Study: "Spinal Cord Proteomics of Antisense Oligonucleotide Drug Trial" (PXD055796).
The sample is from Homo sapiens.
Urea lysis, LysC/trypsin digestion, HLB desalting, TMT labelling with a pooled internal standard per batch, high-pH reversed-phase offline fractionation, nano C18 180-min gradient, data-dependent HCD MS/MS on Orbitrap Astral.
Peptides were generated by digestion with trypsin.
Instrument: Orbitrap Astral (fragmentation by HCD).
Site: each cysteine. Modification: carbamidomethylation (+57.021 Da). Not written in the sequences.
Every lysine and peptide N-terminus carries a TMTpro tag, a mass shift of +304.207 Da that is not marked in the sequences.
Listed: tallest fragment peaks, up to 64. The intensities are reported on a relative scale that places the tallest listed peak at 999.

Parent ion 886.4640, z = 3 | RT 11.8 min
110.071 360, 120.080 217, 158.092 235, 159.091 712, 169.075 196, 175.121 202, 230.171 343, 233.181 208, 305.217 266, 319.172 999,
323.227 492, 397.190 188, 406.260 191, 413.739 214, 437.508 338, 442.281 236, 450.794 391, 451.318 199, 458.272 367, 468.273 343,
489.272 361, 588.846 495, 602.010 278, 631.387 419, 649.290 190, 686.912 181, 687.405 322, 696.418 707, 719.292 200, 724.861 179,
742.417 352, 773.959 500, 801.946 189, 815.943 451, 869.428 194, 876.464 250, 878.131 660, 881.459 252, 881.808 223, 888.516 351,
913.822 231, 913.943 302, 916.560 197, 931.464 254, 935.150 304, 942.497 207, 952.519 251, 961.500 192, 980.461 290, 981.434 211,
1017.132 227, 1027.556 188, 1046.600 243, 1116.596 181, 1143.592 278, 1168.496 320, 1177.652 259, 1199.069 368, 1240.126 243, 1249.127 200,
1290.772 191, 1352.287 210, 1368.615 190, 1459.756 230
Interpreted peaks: y3 319.172 | b8^2 773.959 | b4^2 588.846 | b2^2 450.794 | b1 468.273 | b6-17^2 687.405 | y12 1168.496 | y10 980.461 | b11-18^2 952.519 | b2-17^2 442.281 | y1-17 158.092 | immonium F 120.080 | y1 175.121 | y8-17 719.292 | y7 649.290 | y14 1368.615 | b6-18^2 686.912
Peptide matches:
1) YKFEITVGMPFSSGADGSR - 99%
Modified residues: only the fixed ones | Elemental formula: C107[13C]14H187N25[15N]4O35S | Calculated mass: 2656.3816 Da | Intensity explained: 29% | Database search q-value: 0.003 | Species: Homo sapiens | Measured neutral mass: 2656.370 Da | Residues the ladder does not order: F3-E4, T6-V7, P10-S12, S13-D16, G17-S18